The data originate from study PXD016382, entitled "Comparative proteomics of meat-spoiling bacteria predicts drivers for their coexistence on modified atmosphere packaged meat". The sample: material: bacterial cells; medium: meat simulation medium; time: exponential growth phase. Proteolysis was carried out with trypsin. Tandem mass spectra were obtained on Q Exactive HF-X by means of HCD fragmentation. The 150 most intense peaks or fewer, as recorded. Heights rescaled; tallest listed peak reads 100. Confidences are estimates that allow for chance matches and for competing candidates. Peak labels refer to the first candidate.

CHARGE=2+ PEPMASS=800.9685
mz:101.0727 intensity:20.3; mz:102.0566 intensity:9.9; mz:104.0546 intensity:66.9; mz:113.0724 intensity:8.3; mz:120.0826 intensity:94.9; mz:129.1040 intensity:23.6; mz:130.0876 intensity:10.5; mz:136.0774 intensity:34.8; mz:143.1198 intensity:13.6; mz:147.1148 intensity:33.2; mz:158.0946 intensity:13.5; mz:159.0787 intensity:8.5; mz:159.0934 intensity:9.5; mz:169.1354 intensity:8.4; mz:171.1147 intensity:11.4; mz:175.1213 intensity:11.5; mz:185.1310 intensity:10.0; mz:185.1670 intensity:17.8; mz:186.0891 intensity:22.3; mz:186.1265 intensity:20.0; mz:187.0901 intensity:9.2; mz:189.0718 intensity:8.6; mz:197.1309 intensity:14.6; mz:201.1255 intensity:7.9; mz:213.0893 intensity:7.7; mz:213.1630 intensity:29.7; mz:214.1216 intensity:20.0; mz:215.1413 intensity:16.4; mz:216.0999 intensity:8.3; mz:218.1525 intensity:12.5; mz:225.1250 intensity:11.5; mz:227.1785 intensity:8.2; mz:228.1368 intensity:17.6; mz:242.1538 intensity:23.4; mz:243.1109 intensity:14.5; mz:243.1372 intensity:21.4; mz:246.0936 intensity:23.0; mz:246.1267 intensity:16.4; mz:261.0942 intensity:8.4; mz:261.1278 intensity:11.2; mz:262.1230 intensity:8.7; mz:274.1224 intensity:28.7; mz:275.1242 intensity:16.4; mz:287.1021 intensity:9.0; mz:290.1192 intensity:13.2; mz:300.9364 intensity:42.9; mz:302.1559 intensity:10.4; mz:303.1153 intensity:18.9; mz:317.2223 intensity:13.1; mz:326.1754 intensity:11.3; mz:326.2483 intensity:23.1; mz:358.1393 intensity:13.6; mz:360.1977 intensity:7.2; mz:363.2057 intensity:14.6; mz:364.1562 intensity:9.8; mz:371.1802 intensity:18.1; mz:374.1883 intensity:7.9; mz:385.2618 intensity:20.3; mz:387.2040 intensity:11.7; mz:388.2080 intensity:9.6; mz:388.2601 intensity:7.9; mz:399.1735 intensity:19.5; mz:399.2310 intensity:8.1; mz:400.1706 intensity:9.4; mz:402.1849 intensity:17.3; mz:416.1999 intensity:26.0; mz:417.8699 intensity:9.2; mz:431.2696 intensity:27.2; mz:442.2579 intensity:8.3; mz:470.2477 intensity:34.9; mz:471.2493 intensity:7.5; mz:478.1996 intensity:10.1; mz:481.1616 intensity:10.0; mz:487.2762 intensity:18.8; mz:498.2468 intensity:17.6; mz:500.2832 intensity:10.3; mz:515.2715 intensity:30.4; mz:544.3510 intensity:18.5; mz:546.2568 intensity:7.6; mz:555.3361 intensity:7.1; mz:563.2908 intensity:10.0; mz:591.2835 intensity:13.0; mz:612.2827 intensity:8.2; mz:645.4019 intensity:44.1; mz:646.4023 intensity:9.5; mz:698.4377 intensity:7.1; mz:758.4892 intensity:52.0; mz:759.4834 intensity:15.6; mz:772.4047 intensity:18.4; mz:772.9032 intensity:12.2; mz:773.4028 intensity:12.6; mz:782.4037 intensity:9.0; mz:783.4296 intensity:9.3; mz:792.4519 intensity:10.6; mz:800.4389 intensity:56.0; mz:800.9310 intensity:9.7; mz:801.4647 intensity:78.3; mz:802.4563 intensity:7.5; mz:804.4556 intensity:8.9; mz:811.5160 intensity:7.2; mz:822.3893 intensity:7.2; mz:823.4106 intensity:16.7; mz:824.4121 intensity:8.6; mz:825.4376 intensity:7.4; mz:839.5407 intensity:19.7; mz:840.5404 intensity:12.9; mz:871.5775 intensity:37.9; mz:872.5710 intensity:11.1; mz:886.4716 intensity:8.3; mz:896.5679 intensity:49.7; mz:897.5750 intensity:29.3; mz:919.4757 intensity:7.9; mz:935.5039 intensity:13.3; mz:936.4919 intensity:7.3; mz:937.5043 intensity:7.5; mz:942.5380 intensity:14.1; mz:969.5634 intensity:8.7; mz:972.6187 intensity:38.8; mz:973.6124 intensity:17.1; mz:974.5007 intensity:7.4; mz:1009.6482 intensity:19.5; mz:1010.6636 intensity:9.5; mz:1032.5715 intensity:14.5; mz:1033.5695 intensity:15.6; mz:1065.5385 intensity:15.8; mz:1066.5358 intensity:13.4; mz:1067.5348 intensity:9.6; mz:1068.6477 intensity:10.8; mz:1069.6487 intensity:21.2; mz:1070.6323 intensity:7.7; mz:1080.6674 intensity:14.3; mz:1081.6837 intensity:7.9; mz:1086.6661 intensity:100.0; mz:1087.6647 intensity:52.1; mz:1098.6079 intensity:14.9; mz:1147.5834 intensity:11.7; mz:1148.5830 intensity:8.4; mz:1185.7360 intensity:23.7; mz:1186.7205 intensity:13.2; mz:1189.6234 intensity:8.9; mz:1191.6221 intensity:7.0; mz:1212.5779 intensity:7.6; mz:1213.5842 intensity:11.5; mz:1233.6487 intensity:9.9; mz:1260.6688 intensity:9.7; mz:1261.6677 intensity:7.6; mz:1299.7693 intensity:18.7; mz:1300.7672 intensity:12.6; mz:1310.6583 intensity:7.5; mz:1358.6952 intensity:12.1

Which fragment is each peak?
| m/z | ion |
|---|---|
| 147.1148 | y1+ +K |
| 317.2223 | y3+ +GL |
| 431.2696 | y4+ +N |
| 544.3510 | y5+ +L |
| 645.4019 | y6+ +T |
| 758.4892 | y7+ +L |
| 871.5775 | y8+ +L |
| 972.6187 | y9+ +T |
| 1086.6661 | y10+ +N |
| 1185.7360 | y11+ +V |
| 1299.7693 | y12+ +N |
| 171.1147 | b2+ +LG |
| 302.1559 | b3+ +M |
| 416.1999 | b4+ +N |
| 515.2715 | b5+ +V |
| 129.1040 | y1-H2O+ |
| 130.0876 | y1-NH3+ |
| 1068.6477 | y10-H2O+ |
| 1069.6487 | y10-NH3+ |
| 399.1735 | b4-NH3+ |
| 498.2468 | b5-NH3+ |
| 612.2827 | b6-NH3+ |
| 825.4376 | b8-H2O+ |
| 143.1198 | a2+ |
| 388.2080 | a4+ |
| 487.2762 | a5+ |
| 792.4519 | precursor-NH3++ |
| 303.1153 | int(GMN) |
| 402.1849 | int(GMNV) |
| 104.0546 | immonium M |
| 646.4023 | y6+ 13C |
| 1087.6647 | y10+ 13C |
| 1300.7672 | y12+ 13C |

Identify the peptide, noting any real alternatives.
LGMNVNTLLTLNGLK
Match probability: 0.99
Next best: none